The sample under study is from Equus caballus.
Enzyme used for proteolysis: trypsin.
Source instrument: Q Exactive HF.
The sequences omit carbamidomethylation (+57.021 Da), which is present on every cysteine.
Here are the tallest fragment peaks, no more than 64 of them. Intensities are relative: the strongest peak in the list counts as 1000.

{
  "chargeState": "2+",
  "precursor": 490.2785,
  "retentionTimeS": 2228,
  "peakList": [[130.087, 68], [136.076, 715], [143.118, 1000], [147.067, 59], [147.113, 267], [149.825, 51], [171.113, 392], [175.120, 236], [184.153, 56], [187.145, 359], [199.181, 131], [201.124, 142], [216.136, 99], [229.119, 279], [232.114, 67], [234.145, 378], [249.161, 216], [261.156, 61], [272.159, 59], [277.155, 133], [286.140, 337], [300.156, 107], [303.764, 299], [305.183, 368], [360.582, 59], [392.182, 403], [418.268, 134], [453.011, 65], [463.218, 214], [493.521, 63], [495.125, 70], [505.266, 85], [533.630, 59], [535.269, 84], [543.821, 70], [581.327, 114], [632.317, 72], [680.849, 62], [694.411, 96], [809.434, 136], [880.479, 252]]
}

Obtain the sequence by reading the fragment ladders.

A precursor at m/z 490.2785 with charge 2+ means a neutral mass of 978.542 Da.

y series, read from the C-terminus, starting from water plus a proton (19.018):
y1 147.113: +128.095 = K
y2 234.145: +87.032 = S
y3 305.183: +71.038 = A
y4 418.268: +113.085 = L/I
y5 581.327: +163.059 = Y
y6 694.411: +113.084 = L/I
y7 809.434: +115.023 = D
y8 880.479: +71.045 = A
From the last y ion to the whole peptide (MH+): 99.07 = V

Here is the b series, read from the N-terminus and starting from a proton (1.007):
b2 171.113: +170.106 = maybe A + V, or G + L/I; order not shown
b3 286.140: +115.027 = D

Match: VADIYLASK, calculated mass 978.539 Da. The mass differences alone cannot distinguish L from I.

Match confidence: confident, 99%
Peak labels:
m/z 130.087: y1-NH3
m/z 136.076: Y immonium
m/z 143.118: a2
m/z 147.113: y1
m/z 171.113: b2
m/z 201.124: y4-NH3++
m/z 216.136: y2-H2O
m/z 229.119: int(DI)
m/z 234.145: y2
m/z 249.161: int(IY-CO)
m/z 272.159: int(LAS)
m/z 277.155: int(IY)
m/z 286.140: b3
m/z 300.156: int(ADI)
m/z 305.183: y3
m/z 392.182: int(DIY)
m/z 418.268: y4
m/z 463.218: int(ADIY)
m/z 505.266: int(DIYL)
m/z 581.327: y5
m/z 694.411: y6
m/z 809.434: y7
m/z 880.479: y8